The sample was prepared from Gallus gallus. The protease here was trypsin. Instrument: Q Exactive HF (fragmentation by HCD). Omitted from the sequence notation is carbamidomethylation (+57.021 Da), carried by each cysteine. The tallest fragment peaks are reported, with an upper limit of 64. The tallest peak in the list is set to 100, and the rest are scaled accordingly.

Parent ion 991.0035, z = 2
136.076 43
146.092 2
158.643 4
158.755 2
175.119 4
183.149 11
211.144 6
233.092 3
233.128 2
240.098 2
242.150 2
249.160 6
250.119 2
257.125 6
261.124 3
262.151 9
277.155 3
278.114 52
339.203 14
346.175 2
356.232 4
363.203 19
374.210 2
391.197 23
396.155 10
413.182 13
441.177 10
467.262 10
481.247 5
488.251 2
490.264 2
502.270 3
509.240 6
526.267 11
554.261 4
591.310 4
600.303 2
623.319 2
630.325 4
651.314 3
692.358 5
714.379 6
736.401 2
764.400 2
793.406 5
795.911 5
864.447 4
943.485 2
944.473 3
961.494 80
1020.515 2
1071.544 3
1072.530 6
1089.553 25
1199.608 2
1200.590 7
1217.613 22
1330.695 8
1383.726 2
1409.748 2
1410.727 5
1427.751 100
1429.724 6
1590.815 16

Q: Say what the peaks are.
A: [(175.12, "y(1) +R"), (262.15, "y(2) +S"), (490.26, "y(4) +VE"), (591.31, "y(5) +T"), (692.36, "y(6) +T"), (793.41, "y(7) +T"), (864.45, "y(8) +A"), (961.49, "y(9) +P"), (481.25, "y(9)^2+"), (1089.55, "y(10) +Q"), (1217.61, "y(11) +Q"), (1330.70, "y(12) +I"), (1427.75, "y(13) +P"), (714.38, "y(13)^2+"), (795.91, "y(14)^2+ +Y"), (278.11, "b(3) +GGY"), (391.20, "b(4) +I"), (554.26, "b(5) +Y"), (651.31, "b(6) +P"), (764.40, "b(7) +I"), (1020.52, "b(9) +QQ"), (1590.82, "b(15)"), (943.49, "y(9)-18"), (944.47, "y(9)-17"), (1071.54, "y(10)-18"), (1072.53, "y(10)-17"), (1199.61, "y(11)-18"), (1200.59, "y(11)-17"), (600.30, "y(11)-18^2+"), (1409.75, "y(13)-18"), (1410.73, "y(13)-17"), (250.12, "a(3)"), (363.20, "a(4)"), (526.27, "a(5)"), (623.32, "a(6)"), (736.40, "a(7)"), (183.15, "int PI-28"), (211.14, "int PI"), (233.13, "int YP-28"), (242.15, "int IQ"), (249.16, "int YI-28"), (257.13, "int QQ"), (261.12, "int YP"), (277.16, "int YI"), (339.20, "int PIQ"), (374.21, "int IYP"), (467.26, "int PIQQ"), (502.27, "int YPIQ"), (136.08, "Y immonium")]

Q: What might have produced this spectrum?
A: GGYIYPIQQPATTTVESR, very high, 99%

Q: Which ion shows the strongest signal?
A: For m/z 1427.751, the assignment is y(13): the last 13 residues (PIQQPATTTVESR), charge 1+.

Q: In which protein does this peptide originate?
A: alpha-glucosidase (SI, A0A8V0X7U5), residues 774 to 791.